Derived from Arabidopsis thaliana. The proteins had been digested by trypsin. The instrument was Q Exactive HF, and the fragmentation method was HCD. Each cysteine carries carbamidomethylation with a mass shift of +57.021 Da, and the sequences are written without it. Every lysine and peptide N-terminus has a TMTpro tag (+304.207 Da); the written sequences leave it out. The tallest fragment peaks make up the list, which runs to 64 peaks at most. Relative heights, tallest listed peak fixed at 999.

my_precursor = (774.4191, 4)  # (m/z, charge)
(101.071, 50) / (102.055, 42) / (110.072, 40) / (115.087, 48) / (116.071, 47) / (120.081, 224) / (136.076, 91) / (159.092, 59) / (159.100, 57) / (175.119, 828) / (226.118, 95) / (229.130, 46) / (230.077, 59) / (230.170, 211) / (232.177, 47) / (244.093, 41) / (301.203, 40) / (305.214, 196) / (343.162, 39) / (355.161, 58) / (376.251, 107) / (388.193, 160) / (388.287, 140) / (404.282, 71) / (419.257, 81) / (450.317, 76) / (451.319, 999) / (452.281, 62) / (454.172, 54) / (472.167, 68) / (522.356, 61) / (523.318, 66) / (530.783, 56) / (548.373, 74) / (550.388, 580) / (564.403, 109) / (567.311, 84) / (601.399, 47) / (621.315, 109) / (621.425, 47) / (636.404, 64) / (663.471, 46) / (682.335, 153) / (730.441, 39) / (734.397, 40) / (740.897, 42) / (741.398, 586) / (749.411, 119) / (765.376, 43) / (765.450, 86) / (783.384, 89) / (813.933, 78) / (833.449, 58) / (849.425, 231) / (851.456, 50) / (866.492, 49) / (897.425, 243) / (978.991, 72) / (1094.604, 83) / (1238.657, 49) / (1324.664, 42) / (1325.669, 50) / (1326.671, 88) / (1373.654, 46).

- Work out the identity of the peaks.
  102.055 E immonium, 120.081 F immonium, 305.214 tag ion, 343.162 DNL internal, 451.319 y1+, 452.281 b1+, 550.388 y2+, 567.311 b2+, 601.399 PAK internal, 663.471 y3+, 682.335 b3+, 730.441 PAKE internal, 740.897 b8-NH3++, 749.411 b8++, 765.376 b4-H2O+, 783.384 b4+, 813.933 b9++, 897.425 b5+, 978.991 b12++

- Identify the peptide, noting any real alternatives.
  FDDTNPAKESNEFVDNLVK
Probability: 99%

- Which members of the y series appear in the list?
  y1, y2 and y3.

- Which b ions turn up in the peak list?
  b1, b2, b3, b4, b5, b8, b9 and b12.